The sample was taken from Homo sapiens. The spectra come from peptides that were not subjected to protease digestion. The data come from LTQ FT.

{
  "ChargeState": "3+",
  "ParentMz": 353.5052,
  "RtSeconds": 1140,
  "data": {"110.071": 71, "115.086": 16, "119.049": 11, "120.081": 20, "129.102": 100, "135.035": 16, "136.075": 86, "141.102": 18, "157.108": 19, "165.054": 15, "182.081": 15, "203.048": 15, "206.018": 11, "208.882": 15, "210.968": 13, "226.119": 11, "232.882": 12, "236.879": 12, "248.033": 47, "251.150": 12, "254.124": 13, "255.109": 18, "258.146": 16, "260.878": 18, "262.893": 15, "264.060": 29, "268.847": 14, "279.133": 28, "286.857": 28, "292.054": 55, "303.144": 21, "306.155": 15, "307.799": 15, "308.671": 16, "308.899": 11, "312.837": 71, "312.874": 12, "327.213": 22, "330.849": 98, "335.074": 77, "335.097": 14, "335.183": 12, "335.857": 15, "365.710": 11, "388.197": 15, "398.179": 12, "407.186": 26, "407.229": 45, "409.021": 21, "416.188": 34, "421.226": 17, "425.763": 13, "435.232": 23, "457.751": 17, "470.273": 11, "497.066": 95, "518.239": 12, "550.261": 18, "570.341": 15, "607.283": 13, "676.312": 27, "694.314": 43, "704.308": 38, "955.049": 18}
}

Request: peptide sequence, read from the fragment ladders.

Precursor m/z 353.5052, charge 3+, neutral mass 1057.494 Da.

Series: y; read from: C-terminus; start: water plus a proton (19.018):
y1 182.081: +163.063 = Y
y2 279.133: +97.052 = P
y3 435.232: +156.099 = R
y4 550.261: +115.029 = D
y5 607.283: +57.022 = G
y6 694.314: +87.031 = S
From: last y ion; to: whole peptide (MH+); difference: 364.19 = an unresolved gap

Result: [364.19]SGDRPY, incomplete where a mass is shown.

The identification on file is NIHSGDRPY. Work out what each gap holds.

Gap 364.19 -> NIH (364.186)
The whole peptide comes to 1057.494 Da, against 1057.494 measured.

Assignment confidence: near certain, 99%
Ion assignments: imm. Y at 136.075 | imm. H at 110.071 | y6 at 694.314 | y7²⁺ at 416.188 | y2 at 279.133 | y7-H2O²⁺ at 407.186 | y3 at 435.232 | y4 at 550.261 | y1 at 182.081 | y5 at 607.283